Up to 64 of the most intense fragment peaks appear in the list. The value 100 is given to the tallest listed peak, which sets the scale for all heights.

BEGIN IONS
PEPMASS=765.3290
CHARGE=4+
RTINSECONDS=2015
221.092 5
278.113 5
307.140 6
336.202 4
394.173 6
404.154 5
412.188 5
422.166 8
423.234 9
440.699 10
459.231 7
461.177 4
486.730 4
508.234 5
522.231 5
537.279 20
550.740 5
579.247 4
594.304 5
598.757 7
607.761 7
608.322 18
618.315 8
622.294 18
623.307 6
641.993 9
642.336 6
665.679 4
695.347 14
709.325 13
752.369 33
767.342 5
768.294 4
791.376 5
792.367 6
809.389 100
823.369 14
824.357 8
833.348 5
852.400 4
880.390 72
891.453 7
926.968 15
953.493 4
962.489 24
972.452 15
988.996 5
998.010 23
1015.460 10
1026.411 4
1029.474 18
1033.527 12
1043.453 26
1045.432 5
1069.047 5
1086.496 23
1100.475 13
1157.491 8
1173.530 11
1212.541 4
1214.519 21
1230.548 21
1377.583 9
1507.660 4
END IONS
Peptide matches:
- R[Methyl]GGSSYSGGGYGGGYSSGGYGSGGYGGSANSFR[Methyl] [good, 85%]
PTMs: methylation on R1 and methylation on R33 | Formula: C129H180N40O48 | Calculated mass: 3057.2874 Da | Precursor mass error: -0.2 ppm | Cleavages seen: 23 of 32 | Protein match: ATP-dependent RNA helicase A (DHX9, Q08211) | Protein positions: 1175-1207 | Taxon: Homo sapiens | Order not shown by the fragments: R1-S5, S28-A29, F32-R33
Annotation: 336.202 is y2, 423.234 is y3, 537.279 is y4, 695.347 is y6, 752.369 is y7, 809.389 is y8, 972.452 is y9, 486.730 is y9++, 1029.474 is y10, 1086.496 is y11, 1173.530 is y12, 1230.548 is y13, 1507.660 is y16, 459.231 is b5, 622.294 is b6, 709.325 is b7, 823.369 is b9, 412.188 is b9++, 880.390 is b10, 440.699 is b10++, 1043.453 is b11, 522.231 is b11++, 1100.475 is b12, 550.740 is b12++, 1157.491 is b13, 579.247 is b13++, 1214.519 is b14, 607.761 is b14++, 1377.583 is b15, 833.348 is b19++, 791.376 is y8-H2O, 792.367 is y8-NH3, 1212.541 is y13-H2O, 598.757 is b14-H2O++, 852.400 is a10, 1015.460 is a11, 221.092 is int GY, 278.113 is int GGY

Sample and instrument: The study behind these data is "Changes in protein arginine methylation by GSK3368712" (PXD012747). The sample was prepared from Homo sapiens. Proteins were proteolysed with trypsin. Precursor fragmentation: HCD.